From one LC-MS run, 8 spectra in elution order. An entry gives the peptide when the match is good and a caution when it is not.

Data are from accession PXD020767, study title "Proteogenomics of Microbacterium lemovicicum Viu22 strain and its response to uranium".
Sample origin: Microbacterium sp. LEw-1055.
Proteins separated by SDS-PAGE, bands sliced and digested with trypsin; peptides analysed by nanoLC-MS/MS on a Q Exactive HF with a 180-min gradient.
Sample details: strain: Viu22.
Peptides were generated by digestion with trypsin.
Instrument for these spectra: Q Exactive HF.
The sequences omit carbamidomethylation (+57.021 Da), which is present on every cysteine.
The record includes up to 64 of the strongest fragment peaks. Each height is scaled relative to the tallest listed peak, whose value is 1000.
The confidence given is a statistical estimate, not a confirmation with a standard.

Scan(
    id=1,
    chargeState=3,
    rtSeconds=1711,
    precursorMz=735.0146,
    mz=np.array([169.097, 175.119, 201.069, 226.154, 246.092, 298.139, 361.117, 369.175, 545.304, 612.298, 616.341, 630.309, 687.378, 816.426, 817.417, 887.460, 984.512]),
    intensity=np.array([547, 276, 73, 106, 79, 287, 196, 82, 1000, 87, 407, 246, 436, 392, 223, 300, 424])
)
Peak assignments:
* 545.304 = y(5)
* 169.097 = int PA
* 687.378 = y(7)
* 984.512 = y(10)
* 616.341 = y(6)
* 816.426 = y(8)
* 887.460 = y(9)
* 298.139 = int PAE
* 175.119 = y(1)
* 630.309 = int PKDTST
* 361.117 = b(3)
* 226.154 = int PK
* 369.175 = int PAEA
* 246.092 = b(2)
Match: MNDAGTPKDTSTPAEAAPTTAR
Reliability: 90%
Next best: none in contention
Monoisotopic mass: 2202.0223 Da
Share of listed intensity explained: 93%
Cleavages seen: 9 of 21
Precursor neutral mass: 2202.022 Da

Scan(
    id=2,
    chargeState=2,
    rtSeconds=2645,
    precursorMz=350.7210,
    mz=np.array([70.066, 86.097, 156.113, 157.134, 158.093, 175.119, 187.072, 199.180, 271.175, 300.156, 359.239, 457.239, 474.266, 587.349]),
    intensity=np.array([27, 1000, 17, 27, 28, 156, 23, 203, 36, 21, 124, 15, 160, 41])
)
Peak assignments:
* 86.097 = immonium L/I
* 199.180 = a(2)
* 474.266 = y(5)
* 587.349 = y(6)
* 457.239 = y(5)-NH3
Match: ILAGAQK
Reliability: 90%
Next best: none in contention
Monoisotopic mass: 699.4279 Da
Share of listed intensity explained: 76%
Cleavages seen: 2 of 6
Precursor neutral mass: 699.427 Da

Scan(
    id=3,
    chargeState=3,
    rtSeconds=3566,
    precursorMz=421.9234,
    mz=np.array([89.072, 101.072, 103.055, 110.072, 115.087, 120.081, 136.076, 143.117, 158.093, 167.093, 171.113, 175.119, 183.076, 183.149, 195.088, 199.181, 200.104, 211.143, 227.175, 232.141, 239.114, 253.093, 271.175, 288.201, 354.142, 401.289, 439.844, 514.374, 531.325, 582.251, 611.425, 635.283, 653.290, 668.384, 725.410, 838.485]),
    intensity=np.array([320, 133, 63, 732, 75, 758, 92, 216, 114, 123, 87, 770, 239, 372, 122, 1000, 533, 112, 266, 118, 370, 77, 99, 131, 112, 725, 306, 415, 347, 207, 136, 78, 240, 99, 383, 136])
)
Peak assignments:
* 199.181 = a(2)
* 175.119 = y(1)
* 110.072 = immonium H
* 725.410 = y(7)
* 531.325 = y(5)
* 227.175 = b(2)
* 838.485 = y(8)
* 101.072 = immonium Q
* 232.141 = y(2)
* 158.093 = y(1)-NH3
* 668.384 = y(6)
Match: LIAQLGHSVLGR
Reliability: 99%
Next best: none in contention
Monoisotopic mass: 1262.7459 Da
Share of listed intensity explained: 41%
Cleavages seen: 7 of 11
Precursor neutral mass: 1262.748 Da
Looks chimeric with: THDLDAPILIR (3+, m/z 421.91): b(2) 239.114, y(2) 288.201, b(3) 354.142, y(3) 401.289, y(4) 514.374, b(5) 582.251, y(5) 611.425, b(6) 653.290

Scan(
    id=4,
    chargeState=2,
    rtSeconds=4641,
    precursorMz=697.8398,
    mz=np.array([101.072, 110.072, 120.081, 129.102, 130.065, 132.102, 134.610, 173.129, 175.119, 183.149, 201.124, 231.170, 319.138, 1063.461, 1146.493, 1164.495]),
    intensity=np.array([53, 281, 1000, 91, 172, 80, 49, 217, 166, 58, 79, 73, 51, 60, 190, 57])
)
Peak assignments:
* 120.081 = immonium F
* 173.129 = int TV-CO
* 1146.493 = b(10)-H2O
* 132.102 = y(1)
* 201.124 = int TV
* 231.170 = y(2)
* 1063.461 = b(9)
* 1164.495 = b(10)
* 319.138 = b(3)
Match: FGNADRWSETVI
Reliability: 90%
Next best: none in contention
Monoisotopic mass: 1393.6626 Da
Share of listed intensity explained: 68%
Cleavages seen: 4 of 11
Precursor neutral mass: 1393.665 Da

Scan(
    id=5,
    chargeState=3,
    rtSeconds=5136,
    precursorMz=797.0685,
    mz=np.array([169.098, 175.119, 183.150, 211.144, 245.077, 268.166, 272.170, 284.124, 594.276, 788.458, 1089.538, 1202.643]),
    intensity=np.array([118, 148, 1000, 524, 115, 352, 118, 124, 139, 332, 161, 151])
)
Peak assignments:
* 268.166 = b(3)
* 788.458 = y(7)
* 1089.538 = y(10)
* 1202.643 = y(11)
Match: LGPLFDEANTELDADARIETAK
Reliability: 60%
Next best: none of these, probability 40%
Precursor neutral mass: 2388.184 Da

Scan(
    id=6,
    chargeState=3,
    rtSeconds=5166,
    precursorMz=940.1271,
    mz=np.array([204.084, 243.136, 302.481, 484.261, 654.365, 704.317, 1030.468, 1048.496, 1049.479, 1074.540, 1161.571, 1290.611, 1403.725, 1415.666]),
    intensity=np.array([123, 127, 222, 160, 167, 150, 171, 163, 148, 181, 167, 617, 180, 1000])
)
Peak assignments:
* 1415.666 = y(12)
* 1290.611 = b(12)
* 1074.540 = y(9)
* 1030.468 = b(10)-H2O
* 654.365 = y(6)
* 1161.571 = b(11)
* 1048.496 = b(10)
* 484.261 = y(4)
* 704.317 = b(6)
Match: TRTETDSLGSLEIPEDAYWGIHTAR
Reliability: 90%
Next best: none in contention
Monoisotopic mass: 2817.3570 Da
Share of listed intensity explained: 78%
Cleavages seen: 8 of 24
Precursor neutral mass: 2817.359 Da

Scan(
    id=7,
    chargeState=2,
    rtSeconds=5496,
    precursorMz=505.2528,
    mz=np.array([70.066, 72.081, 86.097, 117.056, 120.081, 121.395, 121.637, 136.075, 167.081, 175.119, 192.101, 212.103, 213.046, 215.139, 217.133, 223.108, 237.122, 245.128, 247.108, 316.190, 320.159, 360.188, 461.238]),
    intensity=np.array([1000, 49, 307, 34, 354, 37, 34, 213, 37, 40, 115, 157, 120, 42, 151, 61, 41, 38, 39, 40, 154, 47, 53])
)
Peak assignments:
* 70.066 = immonium P
* 120.081 = immonium F
* 86.097 = immonium L/I
* 136.075 = immonium Y
* 212.103 = int PN
* 320.159 = y(3)
* 217.133 = int PF-CO
* 223.108 = y(2)
* 461.238 = b(4)-H2O
* 360.188 = b(3)-H2O
* 215.139 = int TL
* 237.122 = a(2)
* 247.108 = b(2)-H2O
* 245.128 = int PF
Match: YTLTPNPFG
Reliability: 90%
Next best: none in contention
Monoisotopic mass: 1008.4916 Da
Share of listed intensity explained: 84%
Cleavages seen: 2 of 8
Precursor neutral mass: 1008.491 Da

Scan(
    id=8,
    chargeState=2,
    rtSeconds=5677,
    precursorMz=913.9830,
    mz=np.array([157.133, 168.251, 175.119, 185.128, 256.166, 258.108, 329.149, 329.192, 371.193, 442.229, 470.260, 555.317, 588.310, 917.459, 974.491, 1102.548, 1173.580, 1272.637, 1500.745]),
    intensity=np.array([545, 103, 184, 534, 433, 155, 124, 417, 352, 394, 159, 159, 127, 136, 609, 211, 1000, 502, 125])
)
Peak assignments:
* 1173.580 = y(12)
* 974.491 = y(10)
* 157.133 = a(2)
* 185.128 = b(2)
* 256.166 = b(3)
* 329.192 = y(3)
* 442.229 = b(5)
* 371.193 = int IAAD
* 1102.548 = y(11)
* 175.119 = y(1)
* 555.317 = b(6)
* 258.108 = int AAD
* 917.459 = y(9)
* 588.310 = y(6)
Match: AIAADIVAQGLSEATSPGR
Reliability: 99%
Next best: none in contention
Monoisotopic mass: 1825.9534 Da
Share of listed intensity explained: 84%
Cleavages seen: 11 of 18
Precursor neutral mass: 1825.951 Da